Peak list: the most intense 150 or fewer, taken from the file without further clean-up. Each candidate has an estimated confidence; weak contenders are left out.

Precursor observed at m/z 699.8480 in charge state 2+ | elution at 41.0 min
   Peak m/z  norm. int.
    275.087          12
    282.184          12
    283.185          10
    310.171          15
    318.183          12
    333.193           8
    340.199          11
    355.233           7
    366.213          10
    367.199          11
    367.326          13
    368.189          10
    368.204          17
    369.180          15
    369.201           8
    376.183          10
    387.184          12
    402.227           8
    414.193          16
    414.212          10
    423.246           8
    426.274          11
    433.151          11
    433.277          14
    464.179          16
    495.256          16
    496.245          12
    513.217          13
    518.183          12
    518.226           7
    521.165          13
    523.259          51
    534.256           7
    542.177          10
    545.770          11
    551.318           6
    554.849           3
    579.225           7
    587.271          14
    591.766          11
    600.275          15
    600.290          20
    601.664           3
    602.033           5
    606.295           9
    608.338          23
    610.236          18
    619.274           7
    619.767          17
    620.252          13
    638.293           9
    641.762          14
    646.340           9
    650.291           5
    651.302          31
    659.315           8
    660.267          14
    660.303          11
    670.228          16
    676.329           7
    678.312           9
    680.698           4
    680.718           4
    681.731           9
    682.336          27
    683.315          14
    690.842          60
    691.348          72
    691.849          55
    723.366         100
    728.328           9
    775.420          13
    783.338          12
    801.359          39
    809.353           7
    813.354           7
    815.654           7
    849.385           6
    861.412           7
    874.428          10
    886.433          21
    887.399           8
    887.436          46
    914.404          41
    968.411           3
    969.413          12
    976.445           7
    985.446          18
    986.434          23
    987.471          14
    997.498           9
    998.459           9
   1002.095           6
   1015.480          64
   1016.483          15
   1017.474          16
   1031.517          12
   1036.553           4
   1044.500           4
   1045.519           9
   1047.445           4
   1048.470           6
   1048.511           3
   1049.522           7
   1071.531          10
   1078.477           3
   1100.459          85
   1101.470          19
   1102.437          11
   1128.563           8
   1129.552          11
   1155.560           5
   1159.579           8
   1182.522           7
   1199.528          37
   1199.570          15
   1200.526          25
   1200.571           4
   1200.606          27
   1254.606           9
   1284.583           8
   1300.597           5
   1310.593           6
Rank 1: QAAIEYN(deam)GQIYK - 0.99
Modified residues: deamidation on N7
Elemental formula: C63H95N15O21
Matched intensity: 31%
Measured neutral mass: 1397.681 Da
Order not fixed by the main ion series: Q1-A2, Y11-K12
Interpreted peaks:
310.171	y2
366.213	b4-H2O
367.199	b4-NH3
464.179	YN(deam)GQ internal
495.256	b5-H2O
496.245	b5-NH3
551.318	y4
600.290	y10^2
608.338	y5
659.315	b6-NH3
676.329	b6
690.842	precursor-H2O^2
691.348	precursor-NH3^2
691.849	precursor-NH3^2 M+1
723.366	y6
886.433	y7
976.445	b9
998.459	y8-NH3
1015.480	y8
1016.483	y8 M+1
1071.531	b10-H2O
1128.563	y9
1199.570	y10
1200.571	y10 M+1

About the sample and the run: Sample source (organism): Flavobacterium johnsoniae. Sample conditions: medium: CYE medium. Digestion enzyme: trypsin. Instrument: timsTOF Pro.